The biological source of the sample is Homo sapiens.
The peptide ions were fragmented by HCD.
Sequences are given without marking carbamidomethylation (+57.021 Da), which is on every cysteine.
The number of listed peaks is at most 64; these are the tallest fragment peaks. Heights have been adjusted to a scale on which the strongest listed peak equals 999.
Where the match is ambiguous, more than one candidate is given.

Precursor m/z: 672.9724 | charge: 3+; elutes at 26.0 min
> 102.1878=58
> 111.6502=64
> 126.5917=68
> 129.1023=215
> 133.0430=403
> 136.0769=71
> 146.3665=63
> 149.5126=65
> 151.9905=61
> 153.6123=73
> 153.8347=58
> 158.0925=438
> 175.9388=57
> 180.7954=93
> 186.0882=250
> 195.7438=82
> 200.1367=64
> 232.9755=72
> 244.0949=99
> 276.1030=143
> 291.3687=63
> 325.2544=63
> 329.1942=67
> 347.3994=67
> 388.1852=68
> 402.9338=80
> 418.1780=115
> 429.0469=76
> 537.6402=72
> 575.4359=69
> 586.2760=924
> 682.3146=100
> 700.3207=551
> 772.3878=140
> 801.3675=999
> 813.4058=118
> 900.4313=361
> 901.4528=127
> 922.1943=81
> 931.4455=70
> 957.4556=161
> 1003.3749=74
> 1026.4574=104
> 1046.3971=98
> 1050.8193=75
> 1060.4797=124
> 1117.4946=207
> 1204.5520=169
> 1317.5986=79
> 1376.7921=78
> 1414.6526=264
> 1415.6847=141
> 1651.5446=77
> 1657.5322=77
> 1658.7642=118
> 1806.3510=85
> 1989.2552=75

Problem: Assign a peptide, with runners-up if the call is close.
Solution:
1. NACEKPIGSCVTNPCGPR 0.99

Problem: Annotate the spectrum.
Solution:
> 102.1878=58 [unknown]
> 111.6502=64 [unknown]
> 126.5917=68 [unknown]
> 129.1023=215 [unknown]
> 133.0430=403 [imm(C(cam))]
> 136.0769=71 [unknown]
> 146.3665=63 [unknown]
> 149.5126=65 [unknown]
> 151.9905=61 [unknown]
> 153.6123=73 [unknown]
> 153.8347=58 [unknown]
> 158.0925=438 [a_2]
> 175.9388=57 [unknown]
> 180.7954=93 [unknown]
> 186.0882=250 [b_2]
> 195.7438=82 [unknown]
> 200.1367=64 [unknown]
> 232.9755=72 [unknown]
> 244.0949=99 [unknown]
> 276.1030=143 [unknown]
> 291.3687=63 [unknown]
> 325.2544=63 [unknown]
> 329.1942=67 [y_3]
> 347.3994=67 [unknown]
> 388.1852=68 [unknown]
> 402.9338=80 [unknown]
> 418.1780=115 [int. CEK]
> 429.0469=76 [unknown]
> 537.6402=72 [unknown]
> 575.4359=69 [unknown]
> 586.2760=924 [y_5]
> 682.3146=100 [unknown]
> 700.3207=551 [b_6]
> 772.3878=140 [unknown]
> 801.3675=999 [y_7]
> 813.4058=118 [b_7]
> 900.4313=361 [y_8]
> 901.4528=127 [unknown]
> 922.1943=81 [unknown]
> 931.4455=70 [unknown]
> 957.4556=161 [b_9]
> 1003.3749=74 [unknown]
> 1026.4574=104 [unknown]
> 1046.3971=98 [unknown]
> 1050.8193=75 [unknown]
> 1060.4797=124 [y_9]
> 1117.4946=207 [b_10]
> 1204.5520=169 [unknown]
> 1317.5986=79 [b_12]
> 1376.7921=78 [unknown]
> 1414.6526=264 [y_13]
> 1415.6847=141 [unknown]
> 1651.5446=77 [unknown]
> 1657.5322=77 [unknown]
> 1658.7642=118 [unknown]
> 1806.3510=85 [unknown]
> 1989.2552=75 [unknown]

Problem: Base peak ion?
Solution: What appears at m/z 801.3675 is y_7, namely the last 7 residues (TNPCGPR), charge 1+.

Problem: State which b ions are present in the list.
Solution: b2, b6, b7, b9, b10 and b12.

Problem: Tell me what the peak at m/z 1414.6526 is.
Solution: What appears at m/z 1414.6526 is y_13, namely the last 13 residues (PIGSCVTNPCGPR), charge 1+.